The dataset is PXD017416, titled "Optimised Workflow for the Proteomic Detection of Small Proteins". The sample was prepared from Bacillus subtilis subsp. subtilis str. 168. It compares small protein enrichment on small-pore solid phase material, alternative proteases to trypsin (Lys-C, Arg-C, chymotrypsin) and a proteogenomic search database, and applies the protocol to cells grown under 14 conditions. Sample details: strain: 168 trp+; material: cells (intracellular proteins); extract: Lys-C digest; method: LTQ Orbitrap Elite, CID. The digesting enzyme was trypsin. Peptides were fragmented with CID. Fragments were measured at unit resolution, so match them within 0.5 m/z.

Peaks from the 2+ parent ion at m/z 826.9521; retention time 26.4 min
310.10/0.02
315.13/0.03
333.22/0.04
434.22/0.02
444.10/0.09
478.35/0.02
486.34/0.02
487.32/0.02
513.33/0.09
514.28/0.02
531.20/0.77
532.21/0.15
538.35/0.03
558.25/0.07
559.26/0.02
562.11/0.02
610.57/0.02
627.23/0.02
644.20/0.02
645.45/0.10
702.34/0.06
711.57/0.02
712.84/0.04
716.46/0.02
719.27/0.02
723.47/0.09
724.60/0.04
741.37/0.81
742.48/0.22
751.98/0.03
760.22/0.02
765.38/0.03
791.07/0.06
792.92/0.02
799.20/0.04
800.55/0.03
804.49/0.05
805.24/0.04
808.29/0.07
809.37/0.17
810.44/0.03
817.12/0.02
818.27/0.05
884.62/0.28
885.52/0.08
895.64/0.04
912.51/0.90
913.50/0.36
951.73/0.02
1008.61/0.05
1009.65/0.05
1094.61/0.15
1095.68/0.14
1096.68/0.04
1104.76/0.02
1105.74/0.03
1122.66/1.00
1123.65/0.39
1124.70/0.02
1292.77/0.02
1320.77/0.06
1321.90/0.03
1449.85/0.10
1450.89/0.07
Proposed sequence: RSGASVSGPIPLPTE(cam)K, probability 0.65 / RSGASVSGPIPLPTEK(cam), probability 0.10
Localization is not certain.
Neutral mass: 1651.890 Da
Fragment ions (first sequence):
| m/z | ion |
|---|---|
| 333.22 | y2 |
| 434.22 | y3 |
| 531.20 | y4 |
| 741.37 | y6 |
| 951.73 | y8 |
| 1008.61 | y9 |
| 558.25 | b6 |
| 645.45 | b7 |
| 702.34 | b8 |
| 912.51 | b10 |
| 1009.65 | b11 |
| 1122.66 | b12 |
| 1320.77 | b14 |
| 315.13 | y2-H2O |
| 513.33 | y4-H2O |
| 723.47 | y6-H2O |
| 895.64 | b10-NH3 |
| 1104.76 | b12-H2O |
| 1105.74 | b12-NH3 |
| 884.62 | a10 |
| 1094.61 | a12 |
| 532.21 | y4 iso1 |
| 559.26 | b6 iso1 |
| 724.60 | y6-H2O iso1 |
| 742.48 | y6 iso1 |
| 913.50 | b10 iso1 |
| 1123.65 | b12 iso1 |
| 1321.90 | b14 iso1 |